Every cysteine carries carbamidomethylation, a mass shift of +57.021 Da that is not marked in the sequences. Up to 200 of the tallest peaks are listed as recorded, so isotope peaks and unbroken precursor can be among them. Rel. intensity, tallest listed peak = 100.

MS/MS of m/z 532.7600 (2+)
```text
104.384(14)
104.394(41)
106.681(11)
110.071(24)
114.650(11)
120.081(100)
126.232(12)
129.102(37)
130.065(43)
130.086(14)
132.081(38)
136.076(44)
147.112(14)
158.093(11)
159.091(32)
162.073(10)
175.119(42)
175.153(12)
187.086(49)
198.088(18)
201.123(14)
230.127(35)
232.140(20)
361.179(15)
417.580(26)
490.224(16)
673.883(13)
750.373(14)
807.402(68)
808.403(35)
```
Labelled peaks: 175.12 (y1), 232.14 (y2), 361.18 (y3), 490.22 (y4), 750.37 (y6), 807.40 (y7), 158.09 (y1-NH3), 230.13 (a2), 120.08 (imm. F), 159.09 (imm. W), 808.40 (y7 M+1)
Top hit: AWGFIEEGR
Assignment confidence: very strong, 99%
Molecular formula: C49H69N13O14
Calculated mass: 1063.5087 Da
Cleavages seen: 6 of 8
Protein match: Haloacid dehalogenase-like hydrolase (L490_2860, A0ABR4RBZ5)
Location: 235-243
Order not shown by the fragments: A1-W2, F4-I5

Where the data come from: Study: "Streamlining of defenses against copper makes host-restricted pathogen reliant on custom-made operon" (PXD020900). The sample derives from Bordetella bronchiseptica. For digestion, trypsin was used. What were the spectra measured on? Q Exactive.